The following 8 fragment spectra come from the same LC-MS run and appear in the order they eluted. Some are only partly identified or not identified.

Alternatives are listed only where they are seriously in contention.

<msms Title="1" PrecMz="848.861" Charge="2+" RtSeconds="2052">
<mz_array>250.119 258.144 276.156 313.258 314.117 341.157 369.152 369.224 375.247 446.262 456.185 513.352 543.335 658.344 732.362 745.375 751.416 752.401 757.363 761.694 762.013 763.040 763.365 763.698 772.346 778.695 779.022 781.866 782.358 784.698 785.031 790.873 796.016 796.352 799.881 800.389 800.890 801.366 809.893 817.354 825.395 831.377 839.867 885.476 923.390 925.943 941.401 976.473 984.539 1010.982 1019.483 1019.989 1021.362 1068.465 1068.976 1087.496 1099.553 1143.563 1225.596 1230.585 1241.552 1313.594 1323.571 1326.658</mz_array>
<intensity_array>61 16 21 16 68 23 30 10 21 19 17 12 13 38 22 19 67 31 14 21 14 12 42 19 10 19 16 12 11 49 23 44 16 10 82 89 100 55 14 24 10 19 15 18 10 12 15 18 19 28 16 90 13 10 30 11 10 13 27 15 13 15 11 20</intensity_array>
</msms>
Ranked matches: {"SSGHSSS(+79.97)ELSPDAVEK": "weak", "SSGHSS(+79.97)SELSPDAVEK": "weak"}
Labelled peaks for the first candidate: 258.144 y(2)-H2O | 276.156 y(2) | 341.157 a(4) | 369.152 b(4) | 446.262 y(4) | 456.185 b(5) | 658.344 y(6) | 745.375 y(7) | 941.401 b(10)-H3PO4 | 1021.362 b(10)-H2O | 1143.563 y(11)-H3PO4 | 1230.585 y(12)-H3PO4

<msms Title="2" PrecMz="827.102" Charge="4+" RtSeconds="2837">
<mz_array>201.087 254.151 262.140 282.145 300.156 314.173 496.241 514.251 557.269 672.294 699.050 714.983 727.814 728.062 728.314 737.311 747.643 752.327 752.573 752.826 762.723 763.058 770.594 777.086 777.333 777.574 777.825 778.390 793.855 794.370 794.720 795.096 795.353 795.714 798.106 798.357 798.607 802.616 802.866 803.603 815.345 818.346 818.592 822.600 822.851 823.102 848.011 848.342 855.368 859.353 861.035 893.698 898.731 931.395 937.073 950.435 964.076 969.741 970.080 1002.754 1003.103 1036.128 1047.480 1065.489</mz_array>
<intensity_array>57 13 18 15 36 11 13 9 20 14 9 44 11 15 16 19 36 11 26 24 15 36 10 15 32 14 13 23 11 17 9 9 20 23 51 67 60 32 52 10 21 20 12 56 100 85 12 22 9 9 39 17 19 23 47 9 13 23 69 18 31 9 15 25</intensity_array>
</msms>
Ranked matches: {"EAVVDLHADDSRIS(+79.97)EDETERNGDDGTHDK": "weak", "EAVVDLHADDS(+79.97)RISEDETERNGDDGTHDK": "very weak"}
Labelled peaks for the first candidate: 201.087 b(2) | 262.140 y(2) | 282.145 b(3)-H2O | 300.156 b(3) | 314.173 internal VVD | 496.241 b(5)-H2O | 514.251 b(5) | 557.269 y(5) | 672.294 y(6) | 728.314 y(13)-H2O²⁺ | 737.311 y(13)²⁺ | 747.643 y(19)³⁺ | 777.086 y(27)⁴⁺ | 777.333 y(27)⁴⁺+i | 802.616 prec-H3PO4⁴⁺ | 802.866 prec-H3PO4⁴⁺+i | 822.600 prec-H2O⁴⁺ | 822.851 prec-NH3⁴⁺ | 823.102 prec-NH3⁴⁺+i | 848.011 y(22)³⁺ | 848.342 y(22)³⁺+i | 859.353 y(15)²⁺ | 893.698 y(23)³⁺ | 931.395 y(24)³⁺ | 969.741 b(26)³⁺ | 970.080 b(26)³⁺+i | 1002.754 y(26)³⁺ | 1047.480 b(10)-H2O | 1065.489 b(10)

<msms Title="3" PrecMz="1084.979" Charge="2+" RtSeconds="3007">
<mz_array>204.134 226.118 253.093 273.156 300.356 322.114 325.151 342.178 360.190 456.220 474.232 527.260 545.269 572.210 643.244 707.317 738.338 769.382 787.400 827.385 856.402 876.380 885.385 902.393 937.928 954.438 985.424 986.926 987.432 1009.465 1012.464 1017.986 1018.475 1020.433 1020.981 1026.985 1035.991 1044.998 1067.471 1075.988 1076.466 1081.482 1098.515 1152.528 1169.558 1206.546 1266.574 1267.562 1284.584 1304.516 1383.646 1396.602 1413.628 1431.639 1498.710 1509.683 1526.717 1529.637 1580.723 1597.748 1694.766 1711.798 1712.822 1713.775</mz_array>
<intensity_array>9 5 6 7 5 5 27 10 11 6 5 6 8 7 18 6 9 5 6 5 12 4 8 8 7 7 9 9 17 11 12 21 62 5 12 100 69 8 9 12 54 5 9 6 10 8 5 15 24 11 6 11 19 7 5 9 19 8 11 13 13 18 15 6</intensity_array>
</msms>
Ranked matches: {"QAQQERDELADEIANSS(+79.97)GK": "strong", "QAQQERDELADEIANS(+79.97)SGK": "very weak"}
Order taken from the database: Q1-Q4, E5-D7, S16-S17, G18-K19
Labelled peaks for the first candidate: 204.134 y(2) | 273.156 y(3)-H3PO4 | 360.190 y(4)-H3PO4 | 456.220 b(4) | 474.232 y(5)-H3PO4 | 545.269 y(6)-H3PO4 | 572.210 y(5) | 643.244 y(6) | 707.317 b(12)²⁺ | 787.400 y(8)-H3PO4 | 856.402 b(7) | 885.385 y(8) | 985.424 b(8) | 1035.991 prec-H3PO4²⁺ | 1075.988 prec-H2O²⁺ | 1076.466 prec-NH3²⁺ | 1081.482 b(9)-NH3 | 1098.515 b(9) | 1152.528 b(10)-NH3 | 1169.558 b(10) | 1266.574 b(11)-H2O | 1267.562 b(11)-NH3 | 1284.584 b(11) | 1396.602 b(12)-NH3 | 1413.628 b(12) | 1498.710 a(13) | 1509.683 b(13)-NH3 | 1526.717 b(13) | 1580.723 b(14)-NH3 | 1597.748 b(14) | 1694.766 b(15)-NH3 | 1711.798 b(15)

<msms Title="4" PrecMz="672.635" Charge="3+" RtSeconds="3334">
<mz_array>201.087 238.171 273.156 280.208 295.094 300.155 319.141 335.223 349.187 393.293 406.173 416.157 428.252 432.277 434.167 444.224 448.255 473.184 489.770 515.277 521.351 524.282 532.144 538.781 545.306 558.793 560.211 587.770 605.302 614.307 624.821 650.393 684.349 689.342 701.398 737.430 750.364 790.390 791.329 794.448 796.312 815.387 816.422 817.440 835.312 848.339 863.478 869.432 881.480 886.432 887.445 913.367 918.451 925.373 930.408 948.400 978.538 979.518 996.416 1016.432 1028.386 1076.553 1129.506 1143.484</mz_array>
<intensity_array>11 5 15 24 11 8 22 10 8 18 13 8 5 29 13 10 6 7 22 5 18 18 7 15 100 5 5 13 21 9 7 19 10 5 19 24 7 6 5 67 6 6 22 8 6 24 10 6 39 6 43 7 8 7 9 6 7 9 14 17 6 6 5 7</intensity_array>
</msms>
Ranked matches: {"GSNRSS(+79.97)LMDTADGVPVSSR": "weak", "GSNRS(+79.97)SLMDTADGVPVSSR": "very weak", "GS(+79.97)NRSSLMDTADGVPVSSR": "very weak"}
Labelled peaks for the first candidate: 273.156 y(5)²⁺ | 349.187 y(3) | 444.224 y(9)²⁺ | 448.255 y(4) | 545.306 y(5) | 684.349 b(7)-H3PO4 | 701.398 y(7) | 815.387 b(8)-H3PO4 | 816.422 y(8) | 869.432 y(9)-H2O | 887.445 y(9) | 913.367 b(8) | 930.408 b(9)-H3PO4 | 1028.386 b(9)

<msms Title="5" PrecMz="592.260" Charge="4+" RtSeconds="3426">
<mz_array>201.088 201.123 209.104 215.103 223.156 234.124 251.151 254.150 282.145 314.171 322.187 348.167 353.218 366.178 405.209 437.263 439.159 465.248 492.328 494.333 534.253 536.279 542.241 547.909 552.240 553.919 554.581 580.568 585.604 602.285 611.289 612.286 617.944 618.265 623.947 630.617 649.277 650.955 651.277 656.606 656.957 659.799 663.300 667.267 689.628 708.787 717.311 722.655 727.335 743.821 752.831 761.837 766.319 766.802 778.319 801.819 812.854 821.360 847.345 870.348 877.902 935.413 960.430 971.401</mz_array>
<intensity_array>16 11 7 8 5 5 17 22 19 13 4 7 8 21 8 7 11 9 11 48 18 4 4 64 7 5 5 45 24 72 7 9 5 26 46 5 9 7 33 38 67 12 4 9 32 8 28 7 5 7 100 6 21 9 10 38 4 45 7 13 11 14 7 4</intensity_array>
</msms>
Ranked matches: {"EAVVDLHADDSRIS(+79.97)EDETER": "moderate", "EAVVDLHADDS(+79.97)RISEDETER": "very weak"}
Labelled peaks for the first candidate: 201.088 b(2) | 209.104 internal HA | 215.103 internal VD | 223.156 internal LH-CO | 251.151 internal LH | 282.145 b(3)-H2O | 314.171 internal VVD | 322.187 internal LHA | 366.178 internal DLH | 405.209 y(3) | 439.159 internal HADD | 465.248 internal VDLH | 534.253 y(4) | 542.241 y(18)⁴⁺ | 580.568 y(14)³⁺ | 602.285 y(10)-H3PO4²⁺ | 618.265 y(15)³⁺ | 649.277 y(5) | 651.277 y(10)²⁺ | 656.606 y(16)³⁺ | 659.799 y(11)-H3PO4²⁺ | 689.628 y(17)³⁺ | 708.787 y(11)²⁺ | 717.311 y(12)-H3PO4²⁺ | 722.655 y(18)³⁺ | 752.831 y(13)-H3PO4²⁺ | 778.319 y(6) | 801.819 y(13)²⁺ | 821.360 y(14)-H3PO4²⁺ | 847.345 y(7)-H3PO4 | 870.348 y(14)²⁺ | 877.902 y(15)-H3PO4²⁺ | 935.413 y(16)-H3PO4²⁺ | 960.430 y(8)-H3PO4

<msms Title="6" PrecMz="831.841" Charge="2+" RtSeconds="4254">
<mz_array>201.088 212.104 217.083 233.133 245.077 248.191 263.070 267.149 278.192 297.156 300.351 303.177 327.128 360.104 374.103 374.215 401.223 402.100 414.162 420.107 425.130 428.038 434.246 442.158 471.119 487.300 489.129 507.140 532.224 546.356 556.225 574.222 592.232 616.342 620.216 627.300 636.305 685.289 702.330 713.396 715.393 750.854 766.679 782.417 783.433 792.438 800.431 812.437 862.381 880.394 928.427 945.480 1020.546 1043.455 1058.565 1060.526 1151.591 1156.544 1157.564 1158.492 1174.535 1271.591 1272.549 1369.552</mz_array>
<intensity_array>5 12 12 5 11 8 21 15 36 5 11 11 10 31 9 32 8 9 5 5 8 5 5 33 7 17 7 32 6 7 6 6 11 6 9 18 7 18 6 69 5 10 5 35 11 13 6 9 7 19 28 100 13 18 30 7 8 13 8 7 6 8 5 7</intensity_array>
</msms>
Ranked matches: {"DEDM(+15.99)LYS(+79.97)PELAQR": "very strong"}
Order taken from the database: D1-E2, Q12-R13
Labelled peaks: 217.083 a(2) | 245.077 b(2) | 263.070 internal DM(+15.99) | 303.177 y(2) | 360.104 b(3) | 374.215 y(3) | 487.300 y(4) | 489.129 b(4)-H2O | 507.140 b(4) | 556.225 b(5)-CH4SO | 616.342 y(5) | 713.396 y(6) | 782.417 y(7)-H3PO4 | 862.381 y(7)-H2O | 880.394 y(7) | 945.480 y(8)-H3PO4 | 1043.455 y(8) | 1058.565 y(9)-H3PO4 | 1156.544 y(9)

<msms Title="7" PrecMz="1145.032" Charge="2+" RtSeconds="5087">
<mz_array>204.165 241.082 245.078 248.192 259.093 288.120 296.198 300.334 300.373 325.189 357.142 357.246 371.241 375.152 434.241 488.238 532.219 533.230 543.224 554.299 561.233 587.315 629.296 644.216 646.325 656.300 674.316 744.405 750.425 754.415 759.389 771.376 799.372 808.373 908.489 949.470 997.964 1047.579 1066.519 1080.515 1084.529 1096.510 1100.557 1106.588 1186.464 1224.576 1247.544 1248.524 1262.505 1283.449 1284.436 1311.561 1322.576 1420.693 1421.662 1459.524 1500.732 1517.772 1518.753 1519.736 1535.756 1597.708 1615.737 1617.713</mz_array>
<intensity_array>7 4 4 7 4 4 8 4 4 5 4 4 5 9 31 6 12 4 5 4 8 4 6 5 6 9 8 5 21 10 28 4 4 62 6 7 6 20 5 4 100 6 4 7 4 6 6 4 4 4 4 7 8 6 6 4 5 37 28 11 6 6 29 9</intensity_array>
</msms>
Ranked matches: {"ISSEAWPPVGT(+79.97)PPSSESEPVR": "strong"}
Order taken from the database: I1-A5, P8-V9, G10-T11, P12-E16, S17-E18, P19-R21
Labelled peaks: 288.120 internal SEA | 371.241 y(3) | 375.152 internal SSEA | 488.238 b(5) | 532.219 internal PPVGT(+79.97) | 587.315 y(5) | 646.325 a(6) | 656.300 b(6)-H2O | 674.316 b(6) | 759.389 y(15)-H3PO4²⁺ | 771.376 b(7) | 799.372 y(15)-H2O²⁺ | 808.373 y(15)²⁺ | 949.470 b(9)-H2O | 1066.519 y(10)-H2O | 1084.529 y(10) | 1224.576 y(12)-H3PO4 | 1247.544 y(11)-H2O | 1248.524 y(11)-NH3 | 1322.576 y(12) | 1420.693 y(14)-H3PO4 | 1517.772 y(15)-H3PO4 | 1615.737 y(15)

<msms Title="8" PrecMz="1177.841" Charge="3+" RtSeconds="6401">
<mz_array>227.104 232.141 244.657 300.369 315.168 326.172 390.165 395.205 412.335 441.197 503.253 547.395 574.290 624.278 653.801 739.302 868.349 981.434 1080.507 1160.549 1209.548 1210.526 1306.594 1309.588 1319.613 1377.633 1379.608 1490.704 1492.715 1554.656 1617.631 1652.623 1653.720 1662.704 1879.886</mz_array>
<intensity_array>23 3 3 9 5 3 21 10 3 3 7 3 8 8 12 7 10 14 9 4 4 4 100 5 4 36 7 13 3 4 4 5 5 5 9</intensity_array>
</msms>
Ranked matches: {"EGIS(+79.97)DGATM(+15.99)KTFC(+57.02)GTPEYLAPEVLEDNDYGR": "weak", "EGISDGATM(+15.99)KTFC(+57.02)GT(+79.97)PEYLAPEVLEDNDYGR": "very weak", "EGISDGAT(+79.97)M(+15.99)KTFC(+57.02)GTPEYLAPEVLEDNDYGR": "very weak", "EGISDGATM(+15.99)KT(+79.97)FC(+57.02)GTPEYLAPEVLEDNDYGR": "very weak"}
Labelled peaks for the first candidate: 227.104 internal PE | 232.141 y(2) | 326.172 internal PEV | 390.165 internal PEY | 395.205 y(3) | 503.253 internal PEYL | 574.290 internal PEYLA | 624.278 y(5) | 653.801 y(11)²⁺ | 739.302 y(6) | 868.349 y(7) | 981.434 y(8) | 1080.507 y(9) | 1209.548 y(10) | 1306.594 y(11) | 1377.633 y(12) | 1490.704 y(13) | 1554.656 b(15)-H3PO4 | 1652.623 b(15) | 1879.886 y(16)

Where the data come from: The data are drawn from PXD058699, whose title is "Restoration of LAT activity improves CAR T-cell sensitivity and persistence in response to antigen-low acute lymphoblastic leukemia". The biological source of the sample is Homo sapiens. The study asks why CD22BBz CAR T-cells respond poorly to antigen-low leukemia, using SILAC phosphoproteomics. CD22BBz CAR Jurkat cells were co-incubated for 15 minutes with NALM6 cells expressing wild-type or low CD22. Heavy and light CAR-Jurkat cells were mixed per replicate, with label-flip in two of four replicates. Experimental condition: strain: Jurkat (CD22BBz CAR clone) co-incubated with NALM6; material: cells; time: 15 min co-incubation; extract: phosphopeptides (TiO2 and Fe-NTA enrichment); fraction: high pH fraction 6. Digestion protease: trypsin. MS2 spectra: HCD, acquired on Q Exactive HF-X.